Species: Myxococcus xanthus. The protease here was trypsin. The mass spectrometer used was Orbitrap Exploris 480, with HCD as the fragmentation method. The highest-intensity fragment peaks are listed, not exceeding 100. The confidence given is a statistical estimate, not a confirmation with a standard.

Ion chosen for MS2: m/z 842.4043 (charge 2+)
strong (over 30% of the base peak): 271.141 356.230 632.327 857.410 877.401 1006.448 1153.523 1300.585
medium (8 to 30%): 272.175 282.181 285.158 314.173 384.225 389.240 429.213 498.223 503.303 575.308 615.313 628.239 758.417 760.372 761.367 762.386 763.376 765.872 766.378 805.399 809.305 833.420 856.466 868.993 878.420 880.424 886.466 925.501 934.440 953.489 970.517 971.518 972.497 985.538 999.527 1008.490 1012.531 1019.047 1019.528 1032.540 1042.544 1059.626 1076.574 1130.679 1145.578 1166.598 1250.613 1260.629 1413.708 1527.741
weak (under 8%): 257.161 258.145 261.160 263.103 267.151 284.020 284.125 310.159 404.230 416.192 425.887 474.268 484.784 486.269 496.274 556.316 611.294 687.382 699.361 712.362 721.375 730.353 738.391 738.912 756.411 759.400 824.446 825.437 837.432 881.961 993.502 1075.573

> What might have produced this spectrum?
GVGGIFFENMGGELEK (prob. 0.99)

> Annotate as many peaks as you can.
258.145 [y2-H2O], 271.141 [b4], 356.230 [a5], 384.225 [b5], 389.240 [y3], 575.308 [y5], 632.327 [y6], 763.376 [y7], 877.401 [y8], 1006.448 [y9], 1153.523 [y10], 1300.585 [y11], 1527.741 [y14]